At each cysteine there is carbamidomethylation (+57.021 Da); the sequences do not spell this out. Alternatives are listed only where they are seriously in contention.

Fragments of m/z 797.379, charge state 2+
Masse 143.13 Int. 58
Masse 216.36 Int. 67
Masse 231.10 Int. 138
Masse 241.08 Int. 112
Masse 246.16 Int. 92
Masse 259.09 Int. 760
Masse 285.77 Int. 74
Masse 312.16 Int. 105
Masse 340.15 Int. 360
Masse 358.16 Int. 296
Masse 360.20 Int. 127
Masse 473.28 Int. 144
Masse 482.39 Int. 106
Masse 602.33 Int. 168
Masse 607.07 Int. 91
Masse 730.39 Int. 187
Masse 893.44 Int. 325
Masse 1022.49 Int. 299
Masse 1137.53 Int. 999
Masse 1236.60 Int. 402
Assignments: 231.10 = a2; 241.08 = b2-H2O; 246.16 = y2; 259.09 = b2; 340.15 = b3-H2O; 358.16 = b3; 360.20 = y3; 473.28 = y4; 602.33 = y5; 730.39 = y6; 893.44 = y7; 1022.49 = y8; 1137.53 = y9; 1236.60 = y10
Plausible peptides:
- EEVVDEYQELNAR	99%
Modifications: none | Elemental formula: C67H104N18O27 | Cleavages seen: 10 of 12 | Protein match: Exocyst complex component 1 (EXOC1, Q9NV70) | Position in protein: 154-166 | Observed mass: 1592.743 Da | Order not fixed by the main ion series: A12-R13

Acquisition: The biological source of the sample is Homo sapiens. The spectra were recorded with HCD fragmentation.